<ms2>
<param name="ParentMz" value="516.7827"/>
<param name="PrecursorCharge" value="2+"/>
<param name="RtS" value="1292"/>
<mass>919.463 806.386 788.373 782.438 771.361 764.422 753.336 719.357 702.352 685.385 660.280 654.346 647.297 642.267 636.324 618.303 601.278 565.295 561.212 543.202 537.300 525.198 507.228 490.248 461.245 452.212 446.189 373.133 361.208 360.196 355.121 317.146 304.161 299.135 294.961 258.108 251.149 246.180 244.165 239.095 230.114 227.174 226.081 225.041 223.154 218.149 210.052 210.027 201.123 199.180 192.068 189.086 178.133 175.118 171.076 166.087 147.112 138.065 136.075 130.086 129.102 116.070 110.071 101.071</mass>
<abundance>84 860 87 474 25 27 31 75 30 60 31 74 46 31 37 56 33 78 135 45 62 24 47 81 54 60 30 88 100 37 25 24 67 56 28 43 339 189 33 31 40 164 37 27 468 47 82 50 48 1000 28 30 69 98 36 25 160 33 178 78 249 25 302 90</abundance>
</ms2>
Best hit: LISTQEDVK (very high)
Mass error: +0.9 ppm | Share of listed intensity explained: 54% | Cleavages seen: 8 of 8 | Residues the ladder does not order: none
Peak assignments: 101.071 -> imm Q | 129.102 -> y1-H2O | 130.086 -> y1-NH3 | 147.112 -> y1 | 171.076 -> internal ST-H2O | 189.086 -> internal ST | 199.180 -> a2 | 201.123 -> internal IS | 227.174 -> b2 | 230.114 -> internal TQ | 246.180 -> y2 | 258.108 -> internal QE | 299.135 -> internal STQ-H2O | 317.146 -> internal STQ | 355.121 -> internal QED-H2O | 361.208 -> y3 | 373.133 -> internal QED | 446.189 -> internal STQE | 490.248 -> y4 | 601.278 -> y5-NH3 | 618.303 -> y5 | 654.346 -> b6-H2O | 719.357 -> y6 | 788.373 -> y7-H2O | 806.386 -> y7 | 919.463 -> y8

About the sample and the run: Digestion protease: trypsin. MS/MS acquired on Q Exactive HF.